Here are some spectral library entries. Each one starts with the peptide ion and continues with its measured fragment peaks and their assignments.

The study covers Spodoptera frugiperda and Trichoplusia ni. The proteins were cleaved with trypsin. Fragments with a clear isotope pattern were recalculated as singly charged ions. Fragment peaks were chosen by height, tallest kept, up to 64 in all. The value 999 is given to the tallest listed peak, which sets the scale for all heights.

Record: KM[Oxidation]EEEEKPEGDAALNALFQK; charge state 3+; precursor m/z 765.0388
* pic 110.0716 / 154
* pic 120.0810 / 379 [imm. F]
* pic 129.1024 / 999 [y1-H2O]
* pic 130.0864 / 179 [y1-NH3]
* pic 136.0757 / 103
* pic 147.1128 / 261 [y1]
* pic 157.1335 / 60 [int AL-CO]
* pic 165.1023 / 60
* pic 175.1197 / 101
* pic 185.0920 / 60
* pic 185.1285 / 56 [int AL]
* pic 195.1128 / 101
* pic 199.1077 / 136 [int PE-CO]
* pic 212.1392 / 163 [b2-CH4SO]
* pic 213.0872 / 67
* pic 215.1387 / 56
* pic 227.1028 / 143 [int PE]
* pic 228.1347 / 75 [int LN]
* pic 239.1506 / 51
* pic 240.1343 / 183
* pic 257.1610 / 169 [y2-H2O]
* pic 258.1448 / 301 [y2-NH3]
* pic 259.0900 / 56
* pic 275.1715 / 188 [y2]
* pic 276.1348 / 156 [b2]
* pic 277.0858 / 55 [int M[Oxidation]E]
* pic 284.1222 / 81 [int PEG]
* pic 299.1713 / 128 [int ALN]
* pic 352.1986 / 55
* pic 399.1509 / 147 [int PEGD]
* pic 422.2398 / 282 [y3]
* pic 535.3243 / 108 [y4]
* pic 606.3634 / 83 [y5]
* pic 654.3097 / 62
* pic 687.3619 / 83 [y13(2+)]
* pic 720.4077 / 157 [y6]
* pic 728.3103 / 106 [b6-CH4SO]
* pic 730.8138 / 92 [b13(2+)]
* pic 759.3709 / 56 [parent-NH3(3+)]
* pic 780.3499 / 69
* pic 787.3561 / 71 [b14(2+)]
* pic 792.3090 / 117 [b6]
* pic 833.4902 / 125 [y7]
* pic 851.3862 / 95
* pic 856.4056 / 163 [b7-CH4SO]
* pic 887.4172 / 80
* pic 904.5399 / 107
* pic 920.4041 / 89 [b7]
* pic 950.4552 / 68
* pic 975.5659 / 117 [y9]
* pic 1016.4696 / 139
* pic 1044.4482 / 82
* pic 1147.6122 / 150 [y11]
* pic 1202.5699 / 73
* pic 1373.7045 / 216 [y13]
* pic 1623.7506 / 61 [b15-CH4SO]
* pic 1677.7729 / 74
* pic 1687.7462 / 113 [b15]
* pic 1694.7844 / 91 [b16-CH4SO]
* pic 1758.7915 / 145 [b16]
* pic 1871.8842 / 60 [b17]
* pic 2101.0237 / 75 [y19-CH4SO]
* pic 2229.1045 / 135
* pic 2293.1160 / 343 [parent]
Probability: 99%

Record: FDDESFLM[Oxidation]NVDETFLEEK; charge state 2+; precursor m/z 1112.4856
* pic 120.0809 / 999 [imm. F]
* pic 129.1023 / 181 [y1-H2O]
* pic 130.0863 / 136 [y1-NH3]
* pic 147.1128 / 202 [y1]
* pic 175.1187 / 50
* pic 180.1019 / 81
* pic 185.0560 / 47
* pic 199.0711 / 70
* pic 207.1126 / 87
* pic 217.0795 / 94
* pic 217.1011 / 53
* pic 231.0611 / 115 [int DD]
* pic 233.1645 / 91 [int FL-CO]
* pic 235.1075 / 225 [a2]
* pic 240.1344 / 63
* pic 243.1331 / 71 [int LE]
* pic 245.0768 / 283 [int DE]
* pic 258.1447 / 278 [y2-H2O]
* pic 261.1595 / 117 [int FL]
* pic 262.0853 / 77 [int M[Oxidation]N]
* pic 263.1029 / 252 [b2]
* pic 276.1553 / 281 [y2]
* pic 314.0971 / 208 [int DES-H2O]
* pic 328.1111 / 70
* pic 332.1079 / 192 [int DES]
* pic 346.1374 / 171 [int ESF-H2O]
* pic 348.1904 / 67 [int SFL]
* pic 360.1064 / 122 [int DDE]
* pic 361.1541 / 57 [int M[Oxidation]NV]
* pic 364.1495 / 73 [int ESF]
* pic 378.1289 / 480 [b3]
* pic 387.1873 / 432 [y3-H2O]
* pic 405.1982 / 215 [y3]
* pic 408.1951 / 47 [int FLM[Oxidation]]
* pic 411.1150 / 60
* pic 429.1252 / 152
* pic 447.1381 / 88 [int DDES]
* pic 449.1705 / 50
* pic 461.1647 / 90
* pic 462.1549 / 51
* pic 475.1804 / 116
* pic 479.2153 / 64
* pic 507.1707 / 106 [b4]
* pic 518.2834 / 325 [y4]
* pic 558.1828 / 74
* pic 576.1918 / 161 [b5-H2O]
* pic 594.2064 / 118 [b5]
* pic 665.3502 / 294 [y5]
* pic 689.2733 / 62
* pic 707.2877 / 51
* pic 766.3992 / 283 [y6]
* pic 877.4360 / 51 [y7-H2O]
* pic 895.4408 / 204 [y7]
* pic 1010.4679 / 424 [y8]
* pic 1109.5366 / 165 [y9]
* pic 1223.5789 / 317 [y10]
* pic 1247.6003 / 106
* pic 1306.6169 / 288 [y11-CH4SO]
* pic 1370.6161 / 183 [y11]
* pic 1384.6450 / 86
* pic 1419.6957 / 239 [y12-CH4SO]
* pic 1483.6997 / 95 [y12]
* pic 1566.7726 / 48 [y13-CH4SO]
* pic 1653.7972 / 52 [y14-CH4SO]
Probability: 99%

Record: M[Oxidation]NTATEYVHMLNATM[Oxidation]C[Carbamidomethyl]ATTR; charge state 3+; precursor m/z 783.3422
* pic 110.0715 / 681 [imm. H]
* pic 120.0809 / 999
* pic 129.1023 / 709
* pic 130.0863 / 139
* pic 136.0756 / 309 [imm. Y]
* pic 145.0759 / 100
* pic 147.1127 / 259
* pic 153.0656 / 77
* pic 159.1127 / 150
* pic 169.0970 / 79
* pic 173.0919 / 70
* pic 175.0866 / 73
* pic 175.1191 / 288 [y1]
* pic 181.0606 / 110
* pic 183.0553 / 170
* pic 185.1646 / 80
* pic 187.1075 / 157
* pic 191.1175 / 107
* pic 194.0844 / 135
* pic 197.1285 / 147
* pic 198.0872 / 173 [b2-CH4SO]
* pic 199.0712 / 92
* pic 201.1228 / 77
* pic 207.1121 / 172
* pic 216.0981 / 85
* pic 217.0639 / 258
* pic 231.0967 / 82
* pic 242.1496 / 249
* pic 244.1656 / 183
* pic 245.0581 / 156 [b2-NH3]
* pic 261.1258 / 73
* pic 262.0856 / 468 [b2]
* pic 269.1035 / 100
* pic 298.1768 / 100
* pic 312.1909 / 69
* pic 316.1658 / 162
* pic 343.2333 / 94
* pic 345.1223 / 77 [b3-H2O]
* pic 363.1342 / 134 [b3]
* pic 394.1606 / 74 [int TEY]
* pic 440.2866 / 630
* pic 523.2242 / 78 [b9-H2O(2+)]
* pic 548.3553 / 183
* pic 608.2811 / 101 [y5]
* pic 691.3220 / 84 [y6-CH4SO]
* pic 761.3382 / 94
* pic 792.3643 / 125 [y7-CH4SO]
* pic 856.3662 / 98 [y7]
* pic 863.3992 / 87 [y8-CH4SO]
* pic 957.4487 / 79
* pic 977.4486 / 367 [y9-CH4SO]
* pic 1041.4449 / 210 [y9]
* pic 1090.5264 / 280 [y10-CH4SO]
* pic 1097.4600 / 167
* pic 1154.5310 / 211 [y10]
* pic 1221.5690 / 278 [y11-CH4SO]
* pic 1225.5367 / 87
* pic 1285.5645 / 167 [y11]
* pic 1358.6299 / 387 [y12-CH4SO]
* pic 1378.6451 / 317
* pic 1422.6254 / 276 [y12]
* pic 1501.7744 / 303
* pic 1726.8267 / 83
* pic 1985.8990 / 74 [y17]
Probability: 99%

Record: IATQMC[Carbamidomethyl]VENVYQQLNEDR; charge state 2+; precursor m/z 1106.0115
* pic 119.0818 / 103
* pic 129.1027 / 61
* pic 133.0431 / 69 [imm. C(cam)]
* pic 155.0816 / 51 [int AT-H2O]
* pic 157.1335 / 144 [a2]
* pic 159.0918 / 120
* pic 173.0921 / 69 [int AT]
* pic 175.1191 / 511 [y1]
* pic 185.1286 / 346 [b2]
* pic 195.0765 / 51
* pic 212.1030 / 100 [int TQ-H2O]
* pic 230.1136 / 473 [int TQ]
* pic 232.1118 / 96 [int QM-CO]
* pic 260.1064 / 122 [int QM]
* pic 261.1558 / 153
* pic 268.1656 / 111 [b3-H2O]
* pic 283.1404 / 151 [int ATQ-H2O]
* pic 285.1920 / 110
* pic 286.1748 / 92 [b3]
* pic 290.1461 / 259 [y2]
* pic 292.0785 / 115 [int MC[Carbamidomethyl]]
* pic 301.1512 / 187 [int ATQ]
* pic 303.2026 / 59
* pic 361.1535 / 112 [int TQM]
* pic 389.1474 / 62 [int C[Carbamidomethyl]VE]
* pic 391.1478 / 73 [int MC[Carbamidomethyl]V]
* pic 396.2244 / 127 [b4-H2O]
* pic 403.1107 / 139
* pic 414.2351 / 102 [b4]
* pic 419.1882 / 143 [y3]
* pic 420.1373 / 55 [int QMC[Carbamidomethyl]]
* pic 432.1917 / 113 [int ATQM]
* pic 469.2829 / 64
* pic 471.2924 / 347
* pic 502.1784 / 90
* pic 516.2037 / 83 [y4-NH3]
* pic 521.1853 / 56 [int TQMC[Carbamidomethyl]]
* pic 527.2623 / 80 [b5-H2O]
* pic 533.2310 / 378 [y4]
* pic 545.2758 / 99 [b5]
* pic 582.3320 / 63
* pic 600.3453 / 61
* pic 602.2577 / 52
* pic 646.3163 / 305 [y5]
* pic 757.3530 / 103 [y6-NH3]
* pic 774.3735 / 307 [y6]
* pic 885.4066 / 108 [y7-NH3]
* pic 902.4321 / 352 [y7]
* pic 1013.5651 / 53
* pic 1030.4485 / 65
* pic 1048.4688 / 110 [y8-NH3]
* pic 1065.4962 / 999 [y8]
* pic 1075.4854 / 50
* pic 1164.5638 / 289 [y9]
* pic 1261.5801 / 80 [y10-NH3]
* pic 1270.6624 / 85
* pic 1278.6078 / 529 [y10]
* pic 1389.6360 / 122 [y11-H2O]
* pic 1407.6501 / 703 [y11]
* pic 1506.7203 / 370 [y12]
* pic 1666.7513 / 401 [y13]
* pic 1668.7405 / 83
* pic 1797.7913 / 303 [y14]
* pic 1907.8381 / 49 [y15-H2O]
Probability: 99%

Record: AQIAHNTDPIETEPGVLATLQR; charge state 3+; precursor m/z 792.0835
* pic 110.0716 / 64 [imm. H]
* pic 116.0710 / 50
* pic 120.0812 / 77
* pic 129.1025 / 97
* pic 130.0865 / 25
* pic 133.0611 / 36
* pic 136.0758 / 68
* pic 147.1129 / 56
* pic 155.0816 / 114 [int PG]
* pic 174.0549 / 67
* pic 175.1191 / 127 [y1]
* pic 183.1492 / 103 [int PI-CO]
* pic 185.0927 / 31 [int DP-CO]
* pic 185.1652 / 25
* pic 195.0768 / 48
* pic 200.1027 / 67 [b2]
* pic 211.1442 / 47 [int PI]
* pic 213.0871 / 62 [int DP]
* pic 219.1496 / 31
* pic 226.1545 / 33
* pic 231.0972 / 39 [int ET]
* pic 254.1501 / 120 [int PGV]
* pic 306.1072 / 28
* pic 334.1034 / 272
* pic 340.1866 / 40 [int PIE]
* pic 342.1288 / 25
* pic 367.2320 / 34 [int PGVL]
* pic 393.1768 / 33
* pic 416.2610 / 29 [y3]
* pic 423.2223 / 36
* pic 433.1714 / 91
* pic 468.1811 / 35 [int HNTD]
* pic 517.3144 / 63 [y4]
* pic 521.2849 / 34 [b5]
* pic 539.2198 / 31
* pic 588.3477 / 144 [y5]
* pic 635.3302 / 33 [b6]
* pic 652.3041 / 37
* pic 678.3239 / 24
* pic 701.4303 / 187 [y6]
* pic 736.3748 / 27 [b7]
* pic 747.3824 / 27
* pic 748.3823 / 53
* pic 800.4977 / 41 [y7]
* pic 833.3841 / 83 [b8-H2O]
* pic 851.4009 / 407 [b8]
* pic 857.5194 / 119 [y8]
* pic 873.4067 / 50
* pic 929.5041 / 49
* pic 931.4312 / 24 [b9-NH3]
* pic 937.4049 / 63
* pic 948.4554 / 172 [b9]
* pic 954.5736 / 999 [y9]
* pic 974.4546 / 106
* pic 993.5028 / 28
* pic 1038.4521 / 116
* pic 1061.5403 / 95 [b10]
* pic 1083.6121 / 37 [y10]
* pic 1087.5376 / 56
* pic 1151.5370 / 53
* pic 1184.6624 / 54 [y11]
* pic 1190.5807 / 45 [b11]
* pic 1420.6775 / 26 [b13]
* pic 1584.7574 / 64
Probability: 99%